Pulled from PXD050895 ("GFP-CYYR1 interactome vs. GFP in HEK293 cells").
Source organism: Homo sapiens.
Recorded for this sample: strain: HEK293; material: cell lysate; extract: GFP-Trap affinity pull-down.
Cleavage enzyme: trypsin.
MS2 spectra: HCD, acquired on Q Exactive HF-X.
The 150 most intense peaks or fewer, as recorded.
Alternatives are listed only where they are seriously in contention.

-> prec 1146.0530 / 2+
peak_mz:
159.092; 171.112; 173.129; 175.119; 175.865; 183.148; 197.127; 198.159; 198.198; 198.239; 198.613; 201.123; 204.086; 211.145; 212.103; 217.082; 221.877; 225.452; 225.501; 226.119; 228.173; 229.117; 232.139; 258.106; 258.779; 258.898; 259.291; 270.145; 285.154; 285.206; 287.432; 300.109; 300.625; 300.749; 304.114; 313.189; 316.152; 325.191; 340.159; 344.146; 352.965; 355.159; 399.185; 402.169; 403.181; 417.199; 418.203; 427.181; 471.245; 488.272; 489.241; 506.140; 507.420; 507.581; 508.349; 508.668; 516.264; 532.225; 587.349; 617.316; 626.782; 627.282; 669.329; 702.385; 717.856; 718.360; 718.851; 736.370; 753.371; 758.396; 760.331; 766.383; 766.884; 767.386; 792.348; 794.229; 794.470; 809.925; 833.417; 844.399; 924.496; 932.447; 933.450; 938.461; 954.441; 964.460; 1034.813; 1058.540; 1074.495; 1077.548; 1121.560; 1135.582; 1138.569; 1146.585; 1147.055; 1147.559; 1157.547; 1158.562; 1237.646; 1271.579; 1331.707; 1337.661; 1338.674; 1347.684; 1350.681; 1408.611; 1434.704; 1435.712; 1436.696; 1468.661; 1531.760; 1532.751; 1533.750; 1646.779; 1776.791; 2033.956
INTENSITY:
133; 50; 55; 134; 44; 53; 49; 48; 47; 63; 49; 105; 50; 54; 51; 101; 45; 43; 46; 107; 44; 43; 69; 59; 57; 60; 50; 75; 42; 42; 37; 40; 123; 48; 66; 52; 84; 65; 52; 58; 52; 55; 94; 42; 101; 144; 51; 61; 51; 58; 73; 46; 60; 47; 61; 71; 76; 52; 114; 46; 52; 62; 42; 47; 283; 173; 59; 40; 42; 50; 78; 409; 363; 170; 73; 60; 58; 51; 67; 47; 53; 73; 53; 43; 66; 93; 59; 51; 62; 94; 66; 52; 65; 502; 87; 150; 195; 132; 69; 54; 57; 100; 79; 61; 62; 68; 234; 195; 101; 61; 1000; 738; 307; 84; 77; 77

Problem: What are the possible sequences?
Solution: LSSEVEDPPPYLMMDELLGR, 99%

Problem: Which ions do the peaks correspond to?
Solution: 1531.76: y13 | 1532.75: y13 isotope | 766.38: y13^2+ | 766.88: y13^2+ isotope | 1533.75: y13 2nd isotope | 717.86: y12^2+ | 1434.70: y12 | 1435.71: y12 isotope | 718.36: y12^2+ isotope | 767.39: y13^2+ 2nd isotope | 417.20: b4 | 175.12: y1 | 587.35: y5 | 201.12: b2 | 403.18: int. SSEV | 217.08: int. SE | 1337.66: y11 | 1077.55: y9 | 399.19: b4-H2O | 964.46: y8 | 1646.78: y14 | 316.15: int. SEV | 1338.67: y11 isotope | 760.33: b7 | 516.26: b5 | 270.15: b3-H2O | 232.14: y2 | 833.42: y7 | 304.11: int. SSE | 954.44: b9 | 488.27: a5 | 344.15: int. VED | 173.13: a2 | 471.25: int. DELL | 418.20: b4 isotope | 171.11: int. LG | 702.39: y6 | 229.12: int. EV | 669.33: y11^2+

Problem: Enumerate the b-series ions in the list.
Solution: b2, b4, b5, b7 and b9.